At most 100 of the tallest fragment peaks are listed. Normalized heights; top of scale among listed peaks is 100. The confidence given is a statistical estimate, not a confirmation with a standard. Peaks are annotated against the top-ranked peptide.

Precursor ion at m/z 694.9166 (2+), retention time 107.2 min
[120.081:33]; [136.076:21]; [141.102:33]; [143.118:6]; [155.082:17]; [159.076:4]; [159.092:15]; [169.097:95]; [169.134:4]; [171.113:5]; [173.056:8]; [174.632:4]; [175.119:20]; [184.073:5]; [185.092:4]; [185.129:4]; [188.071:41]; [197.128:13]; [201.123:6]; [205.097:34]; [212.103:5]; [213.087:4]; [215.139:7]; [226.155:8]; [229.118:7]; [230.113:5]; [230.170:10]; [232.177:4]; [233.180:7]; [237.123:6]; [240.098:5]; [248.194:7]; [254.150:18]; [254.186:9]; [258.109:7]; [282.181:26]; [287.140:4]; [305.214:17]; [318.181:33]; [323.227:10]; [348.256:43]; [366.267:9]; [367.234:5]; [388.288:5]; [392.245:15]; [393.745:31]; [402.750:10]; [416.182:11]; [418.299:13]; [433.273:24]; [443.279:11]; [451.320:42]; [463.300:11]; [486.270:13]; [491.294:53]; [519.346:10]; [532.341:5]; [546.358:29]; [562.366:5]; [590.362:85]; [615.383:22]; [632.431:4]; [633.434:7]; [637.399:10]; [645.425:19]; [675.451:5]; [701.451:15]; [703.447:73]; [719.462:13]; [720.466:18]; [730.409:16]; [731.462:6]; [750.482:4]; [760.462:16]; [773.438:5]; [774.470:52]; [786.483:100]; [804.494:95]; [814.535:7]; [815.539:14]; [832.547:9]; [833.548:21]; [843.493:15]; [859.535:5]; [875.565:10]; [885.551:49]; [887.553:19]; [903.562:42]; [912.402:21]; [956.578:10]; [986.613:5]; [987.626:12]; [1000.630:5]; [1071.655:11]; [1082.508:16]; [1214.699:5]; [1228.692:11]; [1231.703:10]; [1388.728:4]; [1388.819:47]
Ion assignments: 159.092: Imm-W, 205.097: y1+, 282.181: PAI internal, 305.214: cleaved tag, 318.181: y2+, 463.300: a1+, 486.270: y4+, 491.294: b1+, 562.366: a2+, 590.362: b2+, 675.451: a3+, 703.447: b3+, 786.483: b4-H2O+, 804.494: b4+, 875.565: a5+, 885.551: b5-H2O+, 903.562: b5+, 1071.655: b7+, 1388.819: precursor+
Call: (tmtpro)-WVITVPAIW
Chance of being right: 0.80
Next best: (tmtpro)-WVLTVPAIW (0.20)

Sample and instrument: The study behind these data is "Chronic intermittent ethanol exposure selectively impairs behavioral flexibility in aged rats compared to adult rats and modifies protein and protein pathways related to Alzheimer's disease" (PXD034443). The sample comes from Rattus norvegicus. Experimental condition: material: hippocampus; time: aged (70 weeks old at start); tmt mix: ethanol gavage and water gavage rats; fraction: 24. Protease: trypsin. Acquisition instrument: Q Exactive HF.